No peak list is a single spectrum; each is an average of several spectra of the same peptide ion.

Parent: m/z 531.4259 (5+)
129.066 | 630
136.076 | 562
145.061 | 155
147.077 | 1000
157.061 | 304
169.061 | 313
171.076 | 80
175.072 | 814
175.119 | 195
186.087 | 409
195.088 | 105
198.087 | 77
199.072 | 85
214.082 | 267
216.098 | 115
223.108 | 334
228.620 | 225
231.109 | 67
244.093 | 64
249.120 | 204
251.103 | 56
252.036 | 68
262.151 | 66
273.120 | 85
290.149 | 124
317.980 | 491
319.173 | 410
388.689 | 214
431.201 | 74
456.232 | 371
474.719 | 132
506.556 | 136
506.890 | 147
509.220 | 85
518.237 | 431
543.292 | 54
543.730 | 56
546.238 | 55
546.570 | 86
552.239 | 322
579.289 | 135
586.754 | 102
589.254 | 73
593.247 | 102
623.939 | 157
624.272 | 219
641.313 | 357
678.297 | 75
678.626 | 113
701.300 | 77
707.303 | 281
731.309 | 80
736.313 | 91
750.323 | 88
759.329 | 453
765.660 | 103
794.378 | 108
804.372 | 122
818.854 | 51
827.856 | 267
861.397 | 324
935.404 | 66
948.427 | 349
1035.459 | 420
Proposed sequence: SSGQSSSYSQHGSGSGHSSGYGQHGSR (prob. 0.99)
Mods: none | Monoisotopic mass: 2652.0934 Da | Backbone bonds with an ion: 16 of 26 | Protein's organism: Homo sapiens | Order not fixed by the main ion series: G3-S5, S9-Q10, G12-H17, G22-Q23
Identified fragments:
ion	m/z
Imm-Y	136.076
int. SG	145.061
a2	147.077
b2-H2O	157.061
b2	175.072
y1	175.119
int. GQ	186.087
int. HG	195.088
int. QS-H2O	198.087
b3-H2O	214.082
int. QS	216.098
int. SY-CO	223.108
y4²⁺	228.620
int. SY	251.103
y2	262.151
int. SGQ	273.120
y3	319.173
y8²⁺	431.201
y4	456.232
y9²⁺	474.719
y16³⁺	506.556
y16³⁺+i	506.890
y10²⁺	518.237
y17³⁺	552.239
y19³⁺	623.939
y19³⁺+i	624.272
y6	641.313
y20³⁺	678.297
y20³⁺+i	678.626
y21³⁺	707.303
y22³⁺	736.313
y16-H2O²⁺	750.323
y16²⁺	759.329
y7	804.372
y17-H2O²⁺	818.854
y17²⁺	827.856
y8	861.397
y19²⁺	935.404
y9	948.427
y10	1035.459

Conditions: Biological source: Homo sapiens. The fragments were produced by HCD.